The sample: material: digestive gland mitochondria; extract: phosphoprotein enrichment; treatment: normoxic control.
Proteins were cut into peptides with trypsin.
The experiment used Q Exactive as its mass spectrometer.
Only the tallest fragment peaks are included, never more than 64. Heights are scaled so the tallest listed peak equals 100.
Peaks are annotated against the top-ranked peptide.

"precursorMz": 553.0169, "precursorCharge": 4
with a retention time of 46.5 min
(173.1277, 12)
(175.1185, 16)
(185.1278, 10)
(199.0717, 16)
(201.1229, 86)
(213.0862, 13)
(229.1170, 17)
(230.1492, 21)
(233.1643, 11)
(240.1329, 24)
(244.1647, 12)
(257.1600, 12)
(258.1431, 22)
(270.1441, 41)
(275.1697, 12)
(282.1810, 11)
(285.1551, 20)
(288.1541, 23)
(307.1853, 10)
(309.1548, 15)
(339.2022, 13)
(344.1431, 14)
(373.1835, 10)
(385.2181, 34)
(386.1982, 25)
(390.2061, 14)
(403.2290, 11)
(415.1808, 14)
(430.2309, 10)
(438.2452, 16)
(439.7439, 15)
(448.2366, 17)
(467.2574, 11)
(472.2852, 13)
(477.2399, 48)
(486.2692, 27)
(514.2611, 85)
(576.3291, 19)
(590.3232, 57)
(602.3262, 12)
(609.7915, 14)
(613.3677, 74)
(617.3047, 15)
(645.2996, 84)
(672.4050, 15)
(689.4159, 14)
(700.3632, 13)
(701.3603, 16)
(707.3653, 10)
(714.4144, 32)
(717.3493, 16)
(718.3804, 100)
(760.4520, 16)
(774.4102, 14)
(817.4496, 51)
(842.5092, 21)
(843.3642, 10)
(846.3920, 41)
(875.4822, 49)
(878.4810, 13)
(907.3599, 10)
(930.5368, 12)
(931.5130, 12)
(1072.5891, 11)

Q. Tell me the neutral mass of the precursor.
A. The calculation (m/z − 1.00728) × 4 returns 2208.038 Da.

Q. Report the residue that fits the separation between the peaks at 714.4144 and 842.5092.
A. The residue mass of lysine (K) is 128.0950, which matches the gap of 128.0948.

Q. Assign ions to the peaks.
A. 275.17 (y(2)), 403.23 (y(3)), 613.37 (y(5)), 307.19 (y(5) 2+), 714.41 (y(6)), 842.51 (y(7)), 1072.59 (y(9)), 385.22 (b(3)), 514.26 (b(4)), 645.30 (b(5)), 907.36 (b(7)), 257.16 (y(2)-H2O), 258.14 (y(2)-NH3), 386.20 (y(3)-NH3), 700.36 (y(12)-H2O 2+), 843.36 (b(7)-CH4SO), 486.27 (a(4)), 617.30 (a(5)), 339.20 (PLQ internal), 467.26 (PLQQ internal)

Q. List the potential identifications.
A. IRDEMM(+15.99)DTETEKTPLQQK
Chance of being right: 98%

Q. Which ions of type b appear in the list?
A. b3, b4, b5 and b7.